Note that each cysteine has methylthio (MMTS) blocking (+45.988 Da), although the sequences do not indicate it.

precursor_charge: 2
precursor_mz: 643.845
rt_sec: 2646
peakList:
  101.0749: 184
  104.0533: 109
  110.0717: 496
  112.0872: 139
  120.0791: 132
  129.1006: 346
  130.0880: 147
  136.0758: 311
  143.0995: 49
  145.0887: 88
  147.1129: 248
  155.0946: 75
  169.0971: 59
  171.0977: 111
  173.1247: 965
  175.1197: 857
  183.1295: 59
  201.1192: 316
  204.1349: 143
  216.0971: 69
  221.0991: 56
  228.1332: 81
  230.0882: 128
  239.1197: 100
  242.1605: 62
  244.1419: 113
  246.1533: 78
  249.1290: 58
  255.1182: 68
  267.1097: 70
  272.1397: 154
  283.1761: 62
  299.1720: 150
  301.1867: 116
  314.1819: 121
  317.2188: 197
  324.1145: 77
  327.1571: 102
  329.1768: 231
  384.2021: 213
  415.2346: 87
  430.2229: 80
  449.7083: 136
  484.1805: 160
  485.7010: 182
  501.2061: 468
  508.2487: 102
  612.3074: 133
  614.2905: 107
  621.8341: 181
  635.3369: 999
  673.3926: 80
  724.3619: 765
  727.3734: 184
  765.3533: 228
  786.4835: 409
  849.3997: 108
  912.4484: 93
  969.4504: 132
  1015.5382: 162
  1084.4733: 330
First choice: RDNDLIGQTVR (confidence 99%)
Modifications: none
Molecular formula: C52H91N19O19
Theoretical neutral mass: 1285.6739 Da
Matched intensity: 33%
Bond coverage: 6 of 10
Precursor neutral mass: 1285.675 Da
Peaks accounted for: 175.1197: y1, 673.3926: y6, 786.4835: y7, 1015.5382: y9, 272.1397: b2, 501.2061: b4, 614.2905: b5, 727.3734: b6, 912.4484: b8, 484.1805: b4-NH3, 244.1419: a2, 635.3369: p-NH3++, 299.1720: int IGQ, 112.0872: imm. R-NH3

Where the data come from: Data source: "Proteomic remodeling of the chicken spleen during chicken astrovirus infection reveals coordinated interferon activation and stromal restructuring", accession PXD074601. The sample was sourced from Gallus gallus. The study asks how chicken astrovirus infection, linked to white chick syndrome, changes the spleen proteome. Twenty-one-day-old specific-pathogen-free White Leghorn chickens were orally infected with the virus or given PBS, and spleens taken 4 days later were compared by label-free quantitative proteomics and integrated with earlier RNA-seq data. Recorded for this sample: strain: specific-pathogen-free White Leghorn; material: spleen; time: 4 days post-infection. Digestion: trypsin. Tandem mass spectra were obtained on Q Exactive.